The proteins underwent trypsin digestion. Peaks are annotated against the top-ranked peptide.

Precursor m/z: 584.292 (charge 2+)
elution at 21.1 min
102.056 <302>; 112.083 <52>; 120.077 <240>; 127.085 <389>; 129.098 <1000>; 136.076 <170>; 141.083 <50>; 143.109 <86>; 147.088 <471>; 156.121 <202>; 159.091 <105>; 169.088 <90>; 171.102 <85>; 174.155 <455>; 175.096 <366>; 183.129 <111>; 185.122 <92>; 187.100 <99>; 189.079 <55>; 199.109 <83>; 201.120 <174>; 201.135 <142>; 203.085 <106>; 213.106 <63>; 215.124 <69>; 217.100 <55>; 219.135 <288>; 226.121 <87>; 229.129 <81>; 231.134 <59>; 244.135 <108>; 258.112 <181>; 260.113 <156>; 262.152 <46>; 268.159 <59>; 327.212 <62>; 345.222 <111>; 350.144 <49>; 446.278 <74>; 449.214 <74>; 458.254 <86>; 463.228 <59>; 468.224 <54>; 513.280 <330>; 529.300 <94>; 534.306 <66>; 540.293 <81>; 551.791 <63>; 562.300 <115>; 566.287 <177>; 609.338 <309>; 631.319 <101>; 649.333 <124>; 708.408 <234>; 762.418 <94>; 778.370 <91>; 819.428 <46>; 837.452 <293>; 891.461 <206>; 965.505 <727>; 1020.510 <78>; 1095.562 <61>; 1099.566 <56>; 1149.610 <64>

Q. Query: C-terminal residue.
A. R, arginine.

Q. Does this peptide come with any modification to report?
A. The answer is no.

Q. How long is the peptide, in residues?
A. It has 11 residues.

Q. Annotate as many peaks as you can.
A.
m/z 102.056: imm(E)
m/z 136.076: imm(Y)
m/z 203.085: b(2)
m/z 258.112: int. GAE
m/z 262.152: y(2)
m/z 446.278: y(4)
m/z 609.338: y(5)
m/z 708.408: y(6)
m/z 837.452: y(7)
m/z 891.461: y(8)-NH3
m/z 965.505: y(9)

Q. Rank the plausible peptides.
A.
1. AMGAEVYAISR: 90%

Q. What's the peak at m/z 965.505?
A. The signal at m/z 965.505 is annotated y(9): the last 9 residues (GAEVYAISR), charge 1+.